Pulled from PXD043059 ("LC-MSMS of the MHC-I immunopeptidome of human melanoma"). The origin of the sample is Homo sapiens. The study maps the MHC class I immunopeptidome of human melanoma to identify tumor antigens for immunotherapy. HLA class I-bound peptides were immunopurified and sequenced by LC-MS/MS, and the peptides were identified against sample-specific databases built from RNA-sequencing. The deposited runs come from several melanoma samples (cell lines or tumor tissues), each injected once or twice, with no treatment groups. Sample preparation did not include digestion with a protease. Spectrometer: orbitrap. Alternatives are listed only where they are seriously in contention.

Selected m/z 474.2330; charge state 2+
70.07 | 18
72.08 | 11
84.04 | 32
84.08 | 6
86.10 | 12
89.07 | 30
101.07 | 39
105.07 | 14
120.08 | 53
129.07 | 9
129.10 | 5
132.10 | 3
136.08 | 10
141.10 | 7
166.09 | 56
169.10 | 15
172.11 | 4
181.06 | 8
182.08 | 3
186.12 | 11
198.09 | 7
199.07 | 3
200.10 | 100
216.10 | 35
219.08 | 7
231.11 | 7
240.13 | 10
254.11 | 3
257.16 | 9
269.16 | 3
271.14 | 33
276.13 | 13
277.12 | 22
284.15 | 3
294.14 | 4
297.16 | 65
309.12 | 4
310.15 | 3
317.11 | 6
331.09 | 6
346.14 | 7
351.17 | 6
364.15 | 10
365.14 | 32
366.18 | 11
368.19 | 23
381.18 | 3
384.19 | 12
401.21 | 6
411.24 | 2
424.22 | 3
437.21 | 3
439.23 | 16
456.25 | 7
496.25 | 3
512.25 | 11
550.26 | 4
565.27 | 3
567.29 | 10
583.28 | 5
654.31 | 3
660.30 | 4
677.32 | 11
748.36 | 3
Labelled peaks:
166.09	y1 +F
294.14	y2 +Q
381.18	y3 +S
677.32	y6 +PAQ
748.36	y7 +A
200.10	b2 +AQ
271.14	b3 +A
368.19	b4 +P
439.23	b5 +A
567.29	b6 +Q
654.31	b7 +S
276.13	y2-H2O
277.12	y2-NH3
364.15	y3-NH3
660.30	y6-NH3
254.11	b3-NH3
351.17	b4-NH3
550.26	b6-NH3
172.11	a2
411.24	a5
141.10	internal AP-CO
169.10	internal AP
198.09	internal QS-H2O
216.10	internal QS
240.13	internal APA
297.16	internal QAP
384.19	internal PAQS
512.25	internal PAQSQ
70.07	imm P
84.04	imm Q-NH3
101.07	imm Q
120.08	imm F
Likeliest peptide: AQAPAQSQF
Certainty: very high
Lower-ranked matches: n/a
Precursor mass error: +0.6 ppm; Bond coverage: 7 of 8; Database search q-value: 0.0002; Protein's organism: Homo sapiens; Precursor neutral mass: 946.451 Da; Order taken from the database: A1-Q2